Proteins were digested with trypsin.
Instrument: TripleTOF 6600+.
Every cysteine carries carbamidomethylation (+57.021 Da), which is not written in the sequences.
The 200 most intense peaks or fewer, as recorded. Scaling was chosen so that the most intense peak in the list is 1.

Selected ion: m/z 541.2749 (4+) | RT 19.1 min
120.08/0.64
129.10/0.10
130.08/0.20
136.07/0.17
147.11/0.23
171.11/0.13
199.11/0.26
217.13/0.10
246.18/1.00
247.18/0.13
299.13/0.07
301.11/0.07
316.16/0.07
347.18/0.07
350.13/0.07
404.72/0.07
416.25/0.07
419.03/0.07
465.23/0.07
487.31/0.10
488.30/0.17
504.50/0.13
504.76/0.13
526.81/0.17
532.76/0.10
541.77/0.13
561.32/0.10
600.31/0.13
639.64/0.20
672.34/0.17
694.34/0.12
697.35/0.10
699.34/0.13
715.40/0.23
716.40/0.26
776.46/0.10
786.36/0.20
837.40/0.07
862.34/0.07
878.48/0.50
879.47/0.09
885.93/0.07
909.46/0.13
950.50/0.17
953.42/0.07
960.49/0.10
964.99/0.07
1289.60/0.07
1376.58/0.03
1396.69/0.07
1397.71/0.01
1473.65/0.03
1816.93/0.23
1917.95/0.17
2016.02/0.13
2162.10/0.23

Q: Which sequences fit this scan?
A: FPTPVSHNDDLYSKVTDVK
Assignment confidence: 99%

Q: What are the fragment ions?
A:
246.18  y2
120.08  immonium F
147.11  y1
1816.93  y16
639.64  b17+++
130.08  y1-NH3
136.07  immonium Y
526.81  y9++
672.34  y18+++
1917.95  y17
561.32  y5
217.13  a2
776.46  y7
416.25  int(SKVT)
1396.69  y12
1473.65  b13